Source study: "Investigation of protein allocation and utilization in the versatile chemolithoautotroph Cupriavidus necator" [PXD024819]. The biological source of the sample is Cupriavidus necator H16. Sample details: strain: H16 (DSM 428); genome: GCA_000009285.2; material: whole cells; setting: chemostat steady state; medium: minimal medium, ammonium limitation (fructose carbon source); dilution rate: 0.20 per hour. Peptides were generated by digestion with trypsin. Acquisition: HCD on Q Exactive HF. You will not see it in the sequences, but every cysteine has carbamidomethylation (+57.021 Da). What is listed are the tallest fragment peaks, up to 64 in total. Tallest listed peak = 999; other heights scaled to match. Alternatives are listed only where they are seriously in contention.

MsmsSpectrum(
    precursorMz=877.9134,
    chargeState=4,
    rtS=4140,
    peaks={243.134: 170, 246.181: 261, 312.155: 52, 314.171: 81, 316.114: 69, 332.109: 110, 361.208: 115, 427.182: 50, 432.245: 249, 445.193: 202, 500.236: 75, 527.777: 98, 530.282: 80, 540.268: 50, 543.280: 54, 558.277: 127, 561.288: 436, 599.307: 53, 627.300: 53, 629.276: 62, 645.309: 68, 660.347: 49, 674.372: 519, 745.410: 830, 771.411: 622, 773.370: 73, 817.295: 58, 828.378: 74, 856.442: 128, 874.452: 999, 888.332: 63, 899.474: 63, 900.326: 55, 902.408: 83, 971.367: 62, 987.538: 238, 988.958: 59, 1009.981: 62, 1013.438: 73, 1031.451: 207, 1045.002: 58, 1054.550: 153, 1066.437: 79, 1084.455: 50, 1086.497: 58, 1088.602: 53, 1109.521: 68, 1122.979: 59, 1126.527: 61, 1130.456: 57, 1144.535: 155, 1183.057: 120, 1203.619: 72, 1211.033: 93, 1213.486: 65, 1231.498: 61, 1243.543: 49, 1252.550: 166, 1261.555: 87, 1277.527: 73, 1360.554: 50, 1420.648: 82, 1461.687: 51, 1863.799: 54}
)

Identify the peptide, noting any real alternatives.
LTDDLSGAEELFELAREEGDDDTLEAIEADVK
Posterior probability: 99%

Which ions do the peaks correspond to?
  243.134 internal-EL
  246.181 y2
  312.155 b3-H2O
  314.171 internal-ELA
  316.114 internal-EEG
  332.109 internal-TDD
  361.208 y3
  427.182 b4-H2O
  432.245 y4
  445.193 b4
  530.282 a5
  540.268 b5-H2O
  543.280 y5-H2O
  558.277 b5
  561.288 y5
  627.300 b6-H2O
  645.309 b6
  674.372 y6
  745.410 y7
  773.370 b8
  856.442 y8-H2O
  874.452 y8
  902.408 b9
  987.538 y9
  1009.981 b18^2
  1013.438 b10-H2O
  1031.451 b10
  1045.002 y19^2
  1109.521 y20^2
  1126.527 b11-H2O
  1144.535 b11
  1183.057 y21^2
  1203.619 y11
  1211.033 b22^2
  1252.550 b23-H2O^2
  1261.555 b23^2
  1420.648 b13

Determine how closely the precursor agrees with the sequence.
m/z (calc) = 877.9139; error = -0.6 ppm.